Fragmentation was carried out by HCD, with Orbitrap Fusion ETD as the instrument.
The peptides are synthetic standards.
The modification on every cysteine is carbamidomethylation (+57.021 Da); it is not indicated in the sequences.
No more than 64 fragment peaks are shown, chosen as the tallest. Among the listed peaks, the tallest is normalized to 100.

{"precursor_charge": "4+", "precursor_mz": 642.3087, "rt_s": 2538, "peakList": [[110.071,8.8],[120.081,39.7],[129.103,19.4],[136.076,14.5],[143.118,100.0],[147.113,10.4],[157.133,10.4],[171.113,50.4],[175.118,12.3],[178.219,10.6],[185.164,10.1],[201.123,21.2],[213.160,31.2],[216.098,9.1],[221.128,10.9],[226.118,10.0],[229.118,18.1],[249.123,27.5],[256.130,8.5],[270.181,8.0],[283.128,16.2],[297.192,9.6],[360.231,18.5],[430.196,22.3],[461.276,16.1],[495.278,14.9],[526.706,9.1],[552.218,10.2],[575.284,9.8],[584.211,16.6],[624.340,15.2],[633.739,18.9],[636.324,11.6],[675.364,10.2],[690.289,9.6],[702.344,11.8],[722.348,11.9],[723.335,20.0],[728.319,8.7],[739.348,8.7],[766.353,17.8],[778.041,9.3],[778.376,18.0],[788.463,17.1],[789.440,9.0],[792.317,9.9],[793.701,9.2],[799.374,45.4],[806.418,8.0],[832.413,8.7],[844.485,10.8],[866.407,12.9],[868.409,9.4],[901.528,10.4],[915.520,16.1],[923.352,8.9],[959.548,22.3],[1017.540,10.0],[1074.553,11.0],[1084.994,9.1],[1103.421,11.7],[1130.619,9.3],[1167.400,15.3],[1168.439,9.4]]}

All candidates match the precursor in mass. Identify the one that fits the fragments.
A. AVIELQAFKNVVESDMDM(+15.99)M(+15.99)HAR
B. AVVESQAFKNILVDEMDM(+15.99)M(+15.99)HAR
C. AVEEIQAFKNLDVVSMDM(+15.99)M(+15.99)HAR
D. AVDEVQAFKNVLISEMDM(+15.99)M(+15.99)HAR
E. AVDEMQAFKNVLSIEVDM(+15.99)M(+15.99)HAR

AVVESQAFKNILVDEMDM(+15.99)M(+15.99)HAR, labeled B.

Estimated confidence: 0.85
Could also be: AVVESQAFKNILVDEM(+15.99)DM(+15.99)MHAR - 0.05; AVVESQAFKNILVDEM(+15.99)DMM(+15.99)HAR - 0.05
Labelled peaks, assuming the first: a2 at 143.118; b2 at 171.113; y20+++ at 799.374; imm(F) at 120.081; internal LV at 213.160; internal VE-CO at 201.123; y18+++ at 723.335; y10++ at 633.739; internal VE at 229.118; y19+++ at 766.353; y9++ at 584.211; y9 at 1167.400; y1 at 175.118; y9-CH4SO at 1103.421; b10 at 1074.553; y9-CH4SO++ at 552.218; internal LV-CO at 185.164; y6 at 792.317; y11++ at 690.289; y8++ at 526.706; internal SQ at 216.098; y7 at 923.352; imm(H) at 110.071; b8 at 832.413; y6-CH4SO at 728.319; b3 at 270.181